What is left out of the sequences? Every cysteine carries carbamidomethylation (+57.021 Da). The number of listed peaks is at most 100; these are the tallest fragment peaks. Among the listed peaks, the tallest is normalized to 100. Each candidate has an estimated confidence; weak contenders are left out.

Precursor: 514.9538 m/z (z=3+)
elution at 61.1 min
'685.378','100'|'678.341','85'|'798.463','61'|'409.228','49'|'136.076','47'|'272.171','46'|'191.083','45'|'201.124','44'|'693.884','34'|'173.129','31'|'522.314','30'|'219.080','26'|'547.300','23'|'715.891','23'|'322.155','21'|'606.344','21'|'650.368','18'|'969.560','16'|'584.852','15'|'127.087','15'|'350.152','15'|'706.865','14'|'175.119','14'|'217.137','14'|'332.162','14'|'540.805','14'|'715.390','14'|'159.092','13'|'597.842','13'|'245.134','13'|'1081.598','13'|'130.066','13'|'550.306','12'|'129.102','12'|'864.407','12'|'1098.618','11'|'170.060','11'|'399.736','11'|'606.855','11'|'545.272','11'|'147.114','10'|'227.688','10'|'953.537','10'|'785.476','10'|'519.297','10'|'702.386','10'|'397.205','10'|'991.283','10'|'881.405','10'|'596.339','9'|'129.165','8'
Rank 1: ISMLEK(carb)IYIHPR
How sure: 90%
Modified residues: carbamylation on K6
Chemical formula: C70H115N19O18S
Explained intensity: 59%
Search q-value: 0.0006
Neutral mass: 1541.840 Da
Assignments:
imm(Y)	136.076
a2	173.129
y1	175.119
b2	201.124
ML-CO internal	217.137
SM internal	219.080
ML internal	245.134
y2	272.171
b3	332.162
y6^2	399.736
y3	409.228
y4	522.314
y8-H2O^2	540.805
MLEK(carb) internal	545.272
y9-NH3^2	597.842
y9^2	606.344
y5	685.378
y11-NH3^2	706.865
y11^2	715.390
y11^2 iso1	715.891
y6	798.463
y7	969.560
y8-NH3	1081.598
y8	1098.618

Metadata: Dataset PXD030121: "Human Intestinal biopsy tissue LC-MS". The biological source of the sample is Homo sapiens. The sample was digested using trypsin. The measurements used Orbitrap Exploris 480 as the mass spectrometer and HCD for fragmentation.